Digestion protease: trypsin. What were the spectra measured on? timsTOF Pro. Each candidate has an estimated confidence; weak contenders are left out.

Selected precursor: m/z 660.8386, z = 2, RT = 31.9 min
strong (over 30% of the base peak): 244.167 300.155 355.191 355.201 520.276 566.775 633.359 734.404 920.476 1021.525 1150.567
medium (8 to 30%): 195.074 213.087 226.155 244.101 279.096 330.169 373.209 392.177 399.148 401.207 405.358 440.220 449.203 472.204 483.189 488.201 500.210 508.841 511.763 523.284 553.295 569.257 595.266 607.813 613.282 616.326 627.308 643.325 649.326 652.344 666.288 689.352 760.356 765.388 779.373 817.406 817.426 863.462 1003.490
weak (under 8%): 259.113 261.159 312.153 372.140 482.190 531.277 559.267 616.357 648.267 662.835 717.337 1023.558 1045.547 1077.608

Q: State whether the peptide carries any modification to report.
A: The answer is no.

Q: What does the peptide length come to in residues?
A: 12 residues.

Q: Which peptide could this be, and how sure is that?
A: AVETGETIFEPK
Assignment confidence: 0.99

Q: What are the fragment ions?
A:
* 226.155 = y2-H2O
* 244.167 = y2
* 261.159 = int. IF
* 300.155 = b3
* 330.169 = int. VET
* 355.201 = y3-H2O
* 373.209 = y3
* 401.207 = b4
* 440.220 = b5-H2O
* 520.276 = y4
* 566.775 = y10-H2O++
* 569.257 = b6-H2O
* 616.326 = y5-NH3
* 633.359 = y5
* 734.404 = y6
* 863.462 = y7
* 920.476 = y8
* 1003.490 = y9-H2O
* 1021.525 = y9
* 1150.567 = y10